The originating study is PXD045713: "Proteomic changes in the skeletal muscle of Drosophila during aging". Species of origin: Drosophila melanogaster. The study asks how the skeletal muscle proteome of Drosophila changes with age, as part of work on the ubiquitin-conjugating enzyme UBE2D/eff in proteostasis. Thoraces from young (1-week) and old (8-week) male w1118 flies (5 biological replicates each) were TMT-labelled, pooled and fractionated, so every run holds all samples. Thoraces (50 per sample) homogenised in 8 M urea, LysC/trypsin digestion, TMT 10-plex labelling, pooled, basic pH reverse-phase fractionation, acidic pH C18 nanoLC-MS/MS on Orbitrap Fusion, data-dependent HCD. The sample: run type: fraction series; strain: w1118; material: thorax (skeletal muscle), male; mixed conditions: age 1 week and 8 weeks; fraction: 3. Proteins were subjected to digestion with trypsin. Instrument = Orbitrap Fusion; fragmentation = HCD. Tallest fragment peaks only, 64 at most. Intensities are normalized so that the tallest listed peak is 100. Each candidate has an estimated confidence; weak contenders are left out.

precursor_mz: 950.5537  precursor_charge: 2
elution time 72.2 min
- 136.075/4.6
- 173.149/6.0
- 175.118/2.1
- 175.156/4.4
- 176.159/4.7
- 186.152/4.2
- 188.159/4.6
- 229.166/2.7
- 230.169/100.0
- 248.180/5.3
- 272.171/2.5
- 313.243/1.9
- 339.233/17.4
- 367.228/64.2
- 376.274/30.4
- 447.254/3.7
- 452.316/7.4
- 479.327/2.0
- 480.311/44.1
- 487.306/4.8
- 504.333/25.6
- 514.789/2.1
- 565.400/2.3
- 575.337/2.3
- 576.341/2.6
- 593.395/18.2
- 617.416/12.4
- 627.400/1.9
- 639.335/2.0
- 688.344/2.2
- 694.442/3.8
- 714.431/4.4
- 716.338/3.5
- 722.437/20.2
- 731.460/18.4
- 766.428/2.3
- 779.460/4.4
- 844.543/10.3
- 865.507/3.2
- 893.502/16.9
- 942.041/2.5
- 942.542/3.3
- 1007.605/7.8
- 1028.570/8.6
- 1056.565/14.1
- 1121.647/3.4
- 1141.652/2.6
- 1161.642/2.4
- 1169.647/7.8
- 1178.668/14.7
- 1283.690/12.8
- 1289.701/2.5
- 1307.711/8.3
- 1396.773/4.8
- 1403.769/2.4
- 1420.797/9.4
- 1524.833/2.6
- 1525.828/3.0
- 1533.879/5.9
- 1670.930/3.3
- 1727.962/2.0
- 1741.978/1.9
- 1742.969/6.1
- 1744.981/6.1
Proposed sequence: [+229.1629]-HILEGNYLNIQK[+229.1629]
Confidence in the match: 99%
Formula: C81[13C]8H144N20[15N]2O23
Calculated monoisotopic mass: 1899.0984 Da
Error: -2.9 ppm
Assigned peaks: intact tag at 230.169, b1 at 367.228, b2 at 480.311, y1 at 376.274, y2 at 504.333, b4 at 722.437, y4 at 731.460, b3 at 593.395, a1 at 339.233, b6 at 893.502, y8 at 1178.668, b7 at 1056.565, b9 at 1283.690, y3 at 617.416, y5 at 844.543, y10 at 1420.797, a7 at 1028.570, y9 at 1307.711, b8 at 1169.647, y6 at 1007.605, a2 at 452.316, y11 at 1533.879, b10 at 1396.773, y2-NH3 at 487.306, immonium Y at 136.075, b5 at 779.460, y4-NH3 at 714.431, a4 at 694.442, b6^2 at 447.254, y7 at 1121.647, p-NH3^2+i at 942.542, a6 at 865.507, b11+i at 1525.828, a8 at 1141.652, b11 at 1524.833, p-NH3^2 at 942.041, y9-H2O at 1289.701, y10-NH3 at 1403.769, y8-NH3 at 1161.642, a3 at 565.400